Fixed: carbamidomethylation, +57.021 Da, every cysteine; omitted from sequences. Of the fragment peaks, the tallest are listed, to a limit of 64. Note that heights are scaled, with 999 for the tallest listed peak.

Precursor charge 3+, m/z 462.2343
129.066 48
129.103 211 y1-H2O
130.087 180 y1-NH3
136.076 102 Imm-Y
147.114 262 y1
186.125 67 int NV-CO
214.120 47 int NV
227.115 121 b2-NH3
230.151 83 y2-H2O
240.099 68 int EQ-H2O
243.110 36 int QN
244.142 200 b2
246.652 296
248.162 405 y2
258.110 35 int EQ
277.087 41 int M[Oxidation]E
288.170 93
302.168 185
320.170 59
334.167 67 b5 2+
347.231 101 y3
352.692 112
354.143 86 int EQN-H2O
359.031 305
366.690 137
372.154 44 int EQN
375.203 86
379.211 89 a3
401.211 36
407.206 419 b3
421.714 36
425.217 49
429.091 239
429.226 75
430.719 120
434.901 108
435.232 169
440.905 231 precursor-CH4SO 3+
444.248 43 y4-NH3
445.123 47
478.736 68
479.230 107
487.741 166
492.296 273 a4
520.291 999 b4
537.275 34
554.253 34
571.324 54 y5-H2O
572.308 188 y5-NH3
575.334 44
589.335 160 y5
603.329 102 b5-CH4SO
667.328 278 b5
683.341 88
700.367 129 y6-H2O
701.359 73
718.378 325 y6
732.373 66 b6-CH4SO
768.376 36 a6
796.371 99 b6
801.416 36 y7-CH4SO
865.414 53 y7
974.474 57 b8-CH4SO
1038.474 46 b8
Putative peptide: SRYLM[Oxidation]EQNVTK
Probability correct: 99%
Molecular formula: C58H97N17O20S | Error: -0.4 ppm | Neutral mass: 1383.681 Da

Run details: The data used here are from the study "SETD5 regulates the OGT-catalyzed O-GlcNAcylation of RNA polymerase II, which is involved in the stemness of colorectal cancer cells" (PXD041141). The sample is from Homo sapiens. Sample conditions: material: cells; genotype: overexpression of Flag-tagged SETD5 and OGT; treatment: Thiamet-G (OGA inhibitor); extract: anti-FLAG immunoprecipitation, SETD5 gel band in-gel tryptic digest. The digestion used trypsin. Instrument used: Orbitrap Fusion Lumos. Fragmentation used: HCD.